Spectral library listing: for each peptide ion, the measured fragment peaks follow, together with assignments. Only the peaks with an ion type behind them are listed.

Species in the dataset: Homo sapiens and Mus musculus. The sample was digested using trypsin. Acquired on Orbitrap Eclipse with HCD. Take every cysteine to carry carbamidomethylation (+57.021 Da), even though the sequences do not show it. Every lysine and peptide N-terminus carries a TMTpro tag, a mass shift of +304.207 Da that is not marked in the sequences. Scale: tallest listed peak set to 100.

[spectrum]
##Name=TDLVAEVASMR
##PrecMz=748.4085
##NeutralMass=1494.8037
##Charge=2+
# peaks
158.0923 9 y1-NH3
175.1189 37 y1
289.1331 7 y2-NH3
300.1554 11 int. VAE
305.2147 16 tag ion
306.1595 7 y2
328.1861 4 int. DLV
376.1657 8 y3-NH3
393.1914 7 y3
406.2625 5 b1
447.2020 4 y4-NH3
464.2284 10 y4
521.2891 32 b2
563.2971 43 y5
634.3728 34 b3
692.3373 5 y6
705.4468 5 a4
733.4417 33 b4
763.3760 20 y7
804.4780 16 b5
862.4457 13 y8
933.5201 30 b6
957.5164 5 y9-H2O
975.5285 100 y9
1032.5890 9 b7
1090.5563 14 y10
Probability correct: 99%